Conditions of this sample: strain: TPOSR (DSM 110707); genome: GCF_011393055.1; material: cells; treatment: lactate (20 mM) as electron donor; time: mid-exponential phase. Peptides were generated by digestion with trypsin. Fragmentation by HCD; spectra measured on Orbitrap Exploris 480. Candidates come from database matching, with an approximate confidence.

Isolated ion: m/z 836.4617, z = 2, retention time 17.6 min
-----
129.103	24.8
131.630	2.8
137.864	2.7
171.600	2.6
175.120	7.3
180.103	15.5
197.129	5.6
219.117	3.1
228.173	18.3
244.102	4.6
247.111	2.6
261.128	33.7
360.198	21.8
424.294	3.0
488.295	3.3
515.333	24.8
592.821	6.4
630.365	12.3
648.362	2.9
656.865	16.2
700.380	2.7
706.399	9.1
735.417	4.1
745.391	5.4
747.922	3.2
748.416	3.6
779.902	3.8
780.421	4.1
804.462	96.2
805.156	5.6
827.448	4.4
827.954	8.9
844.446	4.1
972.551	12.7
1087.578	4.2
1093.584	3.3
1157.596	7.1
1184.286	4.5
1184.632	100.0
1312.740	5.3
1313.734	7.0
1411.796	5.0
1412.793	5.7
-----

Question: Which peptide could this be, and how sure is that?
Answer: IM(+15.99)VKPDKVDDLGAVR
Reliability: confident, 99%

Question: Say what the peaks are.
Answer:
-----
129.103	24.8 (?)
131.630	2.8 (?)
137.864	2.7 (?)
171.600	2.6 (?)
175.120	7.3 (y(1))
180.103	15.5 (?)
197.129	5.6 (b(2)-CH4SO)
219.117	3.1 (internal M(+15.99)V-CO)
228.173	18.3 (internal VK)
244.102	4.6 (?)
247.111	2.6 (internal M(+15.99)V)
261.128	33.7 (b(2))
360.198	21.8 (b(3))
424.294	3.0 (b(4)-CH4SO)
488.295	3.3 (b(4))
515.333	24.8 (y(5))
592.821	6.4 (y(11)(2+))
630.365	12.3 (y(6))
648.362	2.9 (y(12)-NH3(2+))
656.865	16.2 (y(12)(2+))
700.380	2.7 (b(6))
706.399	9.1 (y(13)(2+))
735.417	4.1 (?)
745.391	5.4 (y(7))
747.922	3.2 (?)
748.416	3.6 (?)
779.902	3.8 (?)
780.421	4.1 (?)
804.462	96.2 (prec-CH4SO(2+))
805.156	5.6 (?)
827.448	4.4 (prec-H2O(2+))
827.954	8.9 (prec-NH3(2+))
844.446	4.1 (y(8))
972.551	12.7 (y(9))
1087.578	4.2 (y(10))
1093.584	3.3 (?)
1157.596	7.1 (b(10))
1184.286	4.5 (?)
1184.632	100.0 (y(11))
1312.740	5.3 (y(12))
1313.734	7.0 (y(12) isotope)
1411.796	5.0 (y(13))
1412.793	5.7 (y(13) isotope)
-----

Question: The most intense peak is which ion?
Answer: Identity of m/z 1184.632: y(11) - the last 11 residues (PDKVDDLGAVR), charge 1+.

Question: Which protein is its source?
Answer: Ribonuclease Y (rny, A0A6N7IRY7, Desulfofundulus thermobenzoicus), residues 461 to 475 (other genes whose proteins hold it: 1).

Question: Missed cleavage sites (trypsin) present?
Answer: The peptide has 1, after K7.